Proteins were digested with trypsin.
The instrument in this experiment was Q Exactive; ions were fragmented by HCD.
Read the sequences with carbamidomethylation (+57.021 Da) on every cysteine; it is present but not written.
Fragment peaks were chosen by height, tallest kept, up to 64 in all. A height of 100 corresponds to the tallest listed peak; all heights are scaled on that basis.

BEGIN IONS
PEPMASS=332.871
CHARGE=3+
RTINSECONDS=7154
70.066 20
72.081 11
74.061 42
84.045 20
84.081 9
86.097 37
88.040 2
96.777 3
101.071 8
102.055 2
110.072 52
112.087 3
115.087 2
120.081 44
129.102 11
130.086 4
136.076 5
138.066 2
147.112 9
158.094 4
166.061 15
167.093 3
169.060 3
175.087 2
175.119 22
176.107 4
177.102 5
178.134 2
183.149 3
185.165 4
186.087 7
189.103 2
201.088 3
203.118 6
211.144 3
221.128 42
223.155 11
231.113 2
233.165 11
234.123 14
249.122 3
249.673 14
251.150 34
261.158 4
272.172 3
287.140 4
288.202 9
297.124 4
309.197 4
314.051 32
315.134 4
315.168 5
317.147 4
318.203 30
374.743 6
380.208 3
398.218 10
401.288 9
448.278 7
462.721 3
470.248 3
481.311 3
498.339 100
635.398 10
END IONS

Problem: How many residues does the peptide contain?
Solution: 8 residues.

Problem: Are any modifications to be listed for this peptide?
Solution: No.

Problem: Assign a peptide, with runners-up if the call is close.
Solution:
- TFLHPLLR, 99%

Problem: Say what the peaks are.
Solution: 175.119 [y1] | 288.202 [y2] | 401.288 [y3] | 498.339 [y4] | 249.673 [y4²⁺] | 635.398 [y5] | 318.203 [y5²⁺] | 374.743 [y6²⁺] | 448.278 [y7²⁺] | 249.122 [b2] | 158.094 [y1-NH3] | 481.311 [y4-NH3] | 231.113 [b2-H2O] | 74.061 [a1] | 221.128 [a2] | 183.149 [int(PL-CO)] | 211.144 [int(PL)] | 223.155 [int(LH-CO)] | 233.165 [int(FL-CO)] | 251.150 [int(LH)] | 261.158 [int(FL)] | 398.218 [int(FLH)] | 70.066 [imm. P] | 86.097 [imm. L/I] | 110.072 [imm. H] | 112.087 [imm. R-NH3] | 120.081 [imm. F]